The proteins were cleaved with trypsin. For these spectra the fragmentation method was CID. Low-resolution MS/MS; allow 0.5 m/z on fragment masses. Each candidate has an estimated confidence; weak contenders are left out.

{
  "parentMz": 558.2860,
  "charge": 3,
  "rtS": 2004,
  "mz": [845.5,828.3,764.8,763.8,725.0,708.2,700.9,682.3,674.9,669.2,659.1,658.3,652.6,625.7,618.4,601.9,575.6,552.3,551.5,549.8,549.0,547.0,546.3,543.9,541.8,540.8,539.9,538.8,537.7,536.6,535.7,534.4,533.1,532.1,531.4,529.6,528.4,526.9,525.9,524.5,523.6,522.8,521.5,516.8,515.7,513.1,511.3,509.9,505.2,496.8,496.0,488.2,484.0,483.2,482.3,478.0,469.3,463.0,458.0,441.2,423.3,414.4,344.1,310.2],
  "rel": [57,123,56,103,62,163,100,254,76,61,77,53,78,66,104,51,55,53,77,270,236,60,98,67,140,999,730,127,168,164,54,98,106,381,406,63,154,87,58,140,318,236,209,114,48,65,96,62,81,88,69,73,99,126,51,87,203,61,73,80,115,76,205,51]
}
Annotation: 310.2 -> y2 +YK | 708.2 -> y6 | 845.5 -> y7 +H | 423.3 -> y7²⁺ | 496.8 -> y8²⁺ +F | 521.5 -> b4 | 828.3 -> b6 +C(cam)F | 483.2 -> b7²⁺ +H | 618.4 -> b10²⁺ +NGV | 763.8 -> b12²⁺ +QY | 531.4 -> b8-H2O²⁺ | 682.3 -> b11²⁺ or y11²⁺
Peptide: (cam)-RPPLC(cam)FHNGVQYK
Conf.: tentative
Precursor neutral mass: 1671.836 Da